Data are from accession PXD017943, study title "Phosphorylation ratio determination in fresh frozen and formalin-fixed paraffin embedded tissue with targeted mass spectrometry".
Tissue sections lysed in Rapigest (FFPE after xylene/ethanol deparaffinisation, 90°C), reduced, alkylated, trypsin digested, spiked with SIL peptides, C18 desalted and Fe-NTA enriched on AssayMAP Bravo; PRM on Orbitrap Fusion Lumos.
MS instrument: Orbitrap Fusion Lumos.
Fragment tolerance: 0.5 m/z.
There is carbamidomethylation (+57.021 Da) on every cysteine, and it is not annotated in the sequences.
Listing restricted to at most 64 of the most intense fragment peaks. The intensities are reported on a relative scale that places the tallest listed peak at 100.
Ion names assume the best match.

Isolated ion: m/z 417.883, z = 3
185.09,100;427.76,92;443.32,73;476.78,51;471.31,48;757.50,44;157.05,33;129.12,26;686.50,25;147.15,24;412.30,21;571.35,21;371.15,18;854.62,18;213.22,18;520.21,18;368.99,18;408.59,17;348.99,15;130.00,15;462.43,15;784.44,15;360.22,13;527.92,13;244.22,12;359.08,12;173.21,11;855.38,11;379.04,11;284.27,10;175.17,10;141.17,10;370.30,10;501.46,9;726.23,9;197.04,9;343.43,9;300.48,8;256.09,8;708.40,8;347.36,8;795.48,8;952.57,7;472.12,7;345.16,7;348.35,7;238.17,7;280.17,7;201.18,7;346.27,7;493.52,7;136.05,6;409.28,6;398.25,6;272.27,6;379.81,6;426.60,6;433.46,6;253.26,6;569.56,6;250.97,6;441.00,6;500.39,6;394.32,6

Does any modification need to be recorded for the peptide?
Yes, the peptide bears phosphorylation on T8.

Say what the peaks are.
147.15 y1 | 360.22 y3 | 784.44 y6 | 952.57 y8 | 476.78 y8 2+ | 520.21 y9 2+ | 213.22 b2 | 129.12 y1-H2O | 443.32 y4-H3PO4 | 571.35 y5-H3PO4 | 686.50 y6-H3PO4 | 757.50 y7-H3PO4 | 471.31 y9-H3PO4 2+ | 527.92 y10-H3PO4 2+ | 185.09 a2 | 272.27 a3 | 427.76 y8-H3PO4 2+ or y7 2+ | 412.30 precursor-H2O 3+

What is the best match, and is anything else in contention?
1. VLSPADKT(ph)NVK | firm, 99%